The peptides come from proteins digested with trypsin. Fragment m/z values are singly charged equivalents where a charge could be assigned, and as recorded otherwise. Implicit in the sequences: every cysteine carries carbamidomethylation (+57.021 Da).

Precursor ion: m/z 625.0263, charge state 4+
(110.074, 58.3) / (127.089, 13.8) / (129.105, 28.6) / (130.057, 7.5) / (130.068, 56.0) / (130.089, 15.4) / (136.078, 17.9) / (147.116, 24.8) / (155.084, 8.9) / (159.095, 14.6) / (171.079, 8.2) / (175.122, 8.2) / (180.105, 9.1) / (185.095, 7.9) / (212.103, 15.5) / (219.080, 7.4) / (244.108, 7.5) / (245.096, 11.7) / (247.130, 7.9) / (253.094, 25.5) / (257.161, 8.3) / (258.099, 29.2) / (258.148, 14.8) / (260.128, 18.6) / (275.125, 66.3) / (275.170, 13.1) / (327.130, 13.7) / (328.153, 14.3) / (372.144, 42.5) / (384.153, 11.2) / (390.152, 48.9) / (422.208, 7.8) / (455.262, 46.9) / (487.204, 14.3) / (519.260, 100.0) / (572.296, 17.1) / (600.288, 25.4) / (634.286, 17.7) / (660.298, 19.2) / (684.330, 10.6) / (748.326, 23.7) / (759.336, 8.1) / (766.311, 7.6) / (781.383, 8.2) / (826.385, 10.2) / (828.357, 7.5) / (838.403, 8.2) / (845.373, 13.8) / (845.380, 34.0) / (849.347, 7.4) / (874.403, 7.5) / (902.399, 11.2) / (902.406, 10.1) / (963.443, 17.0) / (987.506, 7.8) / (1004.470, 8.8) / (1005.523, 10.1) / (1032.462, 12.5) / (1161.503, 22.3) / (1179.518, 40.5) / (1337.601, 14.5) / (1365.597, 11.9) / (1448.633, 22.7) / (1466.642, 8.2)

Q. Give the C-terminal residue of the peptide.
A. Lysine (K)

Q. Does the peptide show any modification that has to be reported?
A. Yes, this peptide has oxidation on M19.

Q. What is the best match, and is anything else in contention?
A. HHDPLPEHSEWTEGPNDPM(+15.99)QK
Est. probability: 0.99
Lower-ranked matches: none

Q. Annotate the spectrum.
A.
| m/z | ion |
|---|---|
| 130.089 | y1-NH3 |
| 147.116 | y1 |
| 212.103 | internal PN |
| 244.108 | b4 2+ |
| 245.096 | internal PM(+15.99) |
| 247.130 | a2 |
| 253.094 | internal HD |
| 257.161 | y2-H2O |
| 258.148 | y2-NH3 |
| 275.125 | b2 |
| 275.170 | y2 |
| 327.130 | internal PND |
| 372.144 | b3-H2O |
| 384.153 | internal GPND |
| 390.152 | b3 |
| 422.208 | y3 |
| 455.262 | y4-CH4SO |
| 487.204 | b4 |
| 519.260 | y4 |
| 572.296 | a5 |
| 600.288 | b5 |
| 634.286 | y5 |
| 684.330 | y6-CH4SO |
| 748.326 | y6 |
| 766.311 | internal PEHSEW |
| 781.383 | y7-CH4SO |
| 826.385 | b7 |
| 828.357 | y7-NH3 |
| 838.403 | y8-CH4SO |
| 845.380 | y7 |
| 902.406 | y8 |
| 963.443 | b8 |
| 1032.462 | b9-H2O |
| 1161.503 | b10-H2O |
| 1179.518 | b10 |
| 1337.601 | a11 |
| 1365.597 | b11 |
| 1448.633 | b12-H2O |
| 1466.642 | b12 |